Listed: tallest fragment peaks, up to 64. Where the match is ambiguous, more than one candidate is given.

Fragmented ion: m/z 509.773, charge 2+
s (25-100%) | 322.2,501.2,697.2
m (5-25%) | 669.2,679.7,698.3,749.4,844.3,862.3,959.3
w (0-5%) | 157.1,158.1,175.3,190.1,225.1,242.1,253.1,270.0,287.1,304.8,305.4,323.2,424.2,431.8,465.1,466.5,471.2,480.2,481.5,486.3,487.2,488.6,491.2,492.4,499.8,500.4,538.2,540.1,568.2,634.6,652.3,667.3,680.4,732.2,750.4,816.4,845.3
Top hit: RLPNSEFR
Reliability: very strong, 99%
Runners-up: none
Formula: C44H71N15O13
Share of listed intensity explained: 69%
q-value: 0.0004
Protein's organism: Trichococcus patagoniensis
Neutral mass: 1017.531 Da
Peak labels: {"y1+": 175.3, "y2+": 322.2, "y6+": 749.4, "y7+": 862.3, "b2+": 270.0, "b5+": 568.2, "b6+": 697.2, "b7+": 844.3, "a2+": 242.1, "a6+": 669.2, "a7+": 816.4, "b6+ 13C": 698.3, "y6+ 13C": 750.4}

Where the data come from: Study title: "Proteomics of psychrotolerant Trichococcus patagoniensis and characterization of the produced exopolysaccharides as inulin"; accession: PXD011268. The sample analysed here came from Trichococcus patagoniensis. The digestion used trypsin. Instrument and fragmentation method: LTQ Orbitrap, CID. Fragment tolerance: 0.5 m/z.